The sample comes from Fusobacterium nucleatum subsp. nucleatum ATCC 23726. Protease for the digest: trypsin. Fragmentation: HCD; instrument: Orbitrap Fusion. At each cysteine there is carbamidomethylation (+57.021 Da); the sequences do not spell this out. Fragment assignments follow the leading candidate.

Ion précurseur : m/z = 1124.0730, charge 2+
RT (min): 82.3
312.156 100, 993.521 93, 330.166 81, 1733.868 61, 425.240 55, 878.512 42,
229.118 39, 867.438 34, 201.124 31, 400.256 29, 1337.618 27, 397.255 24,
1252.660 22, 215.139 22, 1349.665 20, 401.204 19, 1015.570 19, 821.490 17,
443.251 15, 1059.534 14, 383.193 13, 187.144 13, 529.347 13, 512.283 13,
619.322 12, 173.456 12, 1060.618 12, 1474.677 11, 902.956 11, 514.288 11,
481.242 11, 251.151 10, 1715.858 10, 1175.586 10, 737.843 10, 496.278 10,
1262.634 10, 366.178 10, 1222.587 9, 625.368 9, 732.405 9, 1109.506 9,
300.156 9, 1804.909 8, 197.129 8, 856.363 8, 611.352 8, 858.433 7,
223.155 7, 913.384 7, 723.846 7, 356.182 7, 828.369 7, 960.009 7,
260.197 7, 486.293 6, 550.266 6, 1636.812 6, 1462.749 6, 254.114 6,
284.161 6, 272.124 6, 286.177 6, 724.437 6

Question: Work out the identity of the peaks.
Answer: 187.144 -> internal LT-CO | 197.129 -> internal PV | 201.124 -> a2 | 215.139 -> internal LT | 223.155 -> internal HI-CO | 229.118 -> b2 | 251.151 -> internal HI | 254.114 -> internal PSS-H2O | 260.197 -> y2 | 272.124 -> internal PSS | 286.177 -> internal TLA | 312.156 -> b3-H2O | 330.166 -> b3 | 366.178 -> internal IDH | 397.255 -> y3 | 425.240 -> b4-H2O | 443.251 -> b4 | 486.293 -> a5 | 496.278 -> b5-H2O | 512.283 -> y4 | 514.288 -> b5 | 625.368 -> y5 | 724.437 -> y6 | 821.490 -> y7 | 858.433 -> y16-H2O²⁺ | 867.438 -> y16²⁺ | 878.512 -> y8 | 902.956 -> y17²⁺ | 1015.570 -> y9 | 1262.634 -> y11 | 1349.665 -> y12 | 1462.749 -> y13 | 1636.812 -> y15 | 1715.858 -> y16-H2O | 1733.868 -> y16 | 1804.909 -> y17

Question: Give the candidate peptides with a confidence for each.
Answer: DLTLAPSSLSSCHGPVIDHIK
Estimated confidence: almost certain

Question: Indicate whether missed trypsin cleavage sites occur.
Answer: No site was missed.

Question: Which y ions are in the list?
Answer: y2, y3, y4, y5, y6, y7, y8, y9, y11, y12, y13, y15, y16 and y17.

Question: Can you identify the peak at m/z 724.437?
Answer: The annotation at m/z 724.437 is y6, which stands for the last 6 residues (VIDHIK), charge 1+.

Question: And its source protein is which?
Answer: Citrate lyase alpha chain (citF, D5RB15), residues 98 to 118.